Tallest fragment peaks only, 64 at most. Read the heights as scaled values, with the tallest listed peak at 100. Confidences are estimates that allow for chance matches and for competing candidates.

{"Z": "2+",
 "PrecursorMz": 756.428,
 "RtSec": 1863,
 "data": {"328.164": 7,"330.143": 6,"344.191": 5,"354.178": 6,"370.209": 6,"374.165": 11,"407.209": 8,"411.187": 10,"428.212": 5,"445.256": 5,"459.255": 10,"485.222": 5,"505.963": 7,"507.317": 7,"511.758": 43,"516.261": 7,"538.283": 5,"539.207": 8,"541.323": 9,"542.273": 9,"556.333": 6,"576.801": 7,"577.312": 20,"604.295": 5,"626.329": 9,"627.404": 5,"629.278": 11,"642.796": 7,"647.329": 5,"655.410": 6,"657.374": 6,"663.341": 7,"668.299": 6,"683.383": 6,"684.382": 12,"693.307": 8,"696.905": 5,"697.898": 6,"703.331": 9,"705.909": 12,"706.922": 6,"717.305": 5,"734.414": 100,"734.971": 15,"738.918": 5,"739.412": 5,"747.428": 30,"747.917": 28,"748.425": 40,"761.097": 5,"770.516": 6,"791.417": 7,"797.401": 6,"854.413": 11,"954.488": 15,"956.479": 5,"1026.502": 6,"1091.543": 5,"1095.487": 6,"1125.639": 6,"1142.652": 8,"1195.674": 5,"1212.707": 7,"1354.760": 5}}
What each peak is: [(1212.707, "y10"), (657.374, "y11²⁺"), (705.909, "y12²⁺"), (629.278, "b6"), (541.323, "y4-NH3"), (1195.674, "y10-NH3"), (696.905, "y12-H2O²⁺"), (747.428, "precursor-H2O²⁺"), (747.917, "precursor-NH3²⁺"), (748.425, "precursor-NH3²⁺ M+1")]
Best match: TPTAEEIVLINRR (probable)
Modifications: none
Formula: C65H114N20O21
Intensity explained: 23%
Backbone bonds with an ion: 4 of 12
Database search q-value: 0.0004
Organism: Mycobacterium phage
Observed mass: 1510.841 Da
Order not fixed by the main ion series: A4-E6, I7-R13

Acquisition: The material is from Mycobacterium phage Bxb1. Recorded for this sample: material: purified phage particles; extract: SDS lysate, S-trap tryptic digest. Proteins were digested with trypsin. The data come from timsTOF Pro 2.